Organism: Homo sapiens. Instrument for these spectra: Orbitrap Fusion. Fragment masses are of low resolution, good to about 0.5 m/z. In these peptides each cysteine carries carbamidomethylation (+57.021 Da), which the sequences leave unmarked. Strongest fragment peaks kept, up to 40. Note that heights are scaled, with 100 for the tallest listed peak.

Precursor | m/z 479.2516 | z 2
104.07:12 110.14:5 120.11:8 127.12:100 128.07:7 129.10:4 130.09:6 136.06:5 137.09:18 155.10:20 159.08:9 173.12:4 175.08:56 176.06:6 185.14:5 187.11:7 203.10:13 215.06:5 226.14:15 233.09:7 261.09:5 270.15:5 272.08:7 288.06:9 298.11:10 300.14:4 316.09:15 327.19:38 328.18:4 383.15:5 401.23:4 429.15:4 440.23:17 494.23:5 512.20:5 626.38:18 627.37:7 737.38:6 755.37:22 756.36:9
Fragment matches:
175.08,a2
327.19,y3
755.37,y6
155.10,y1
626.38,y5
137.09,y1-H2O
440.23,y4
226.14,y2
203.10,b2
104.07,imm M
159.08,imm W
756.36,y6 iso1
627.37,y5 iso1
737.38,y6-H2O
185.14,b2-H2O
Suggested sequence: AMEWITAK(+8.01)
Confidence: high, 99%
Close rivals: none
Mods: a heavy SILAC label on K8 | Chemical formula: C37[13C]6H68N8[15N]2O12S | Precursor error: +0.6 ppm | Cleavages seen: 6 of 7 | Taxon: Homo sapiens | Neutral mass: 956.489 Da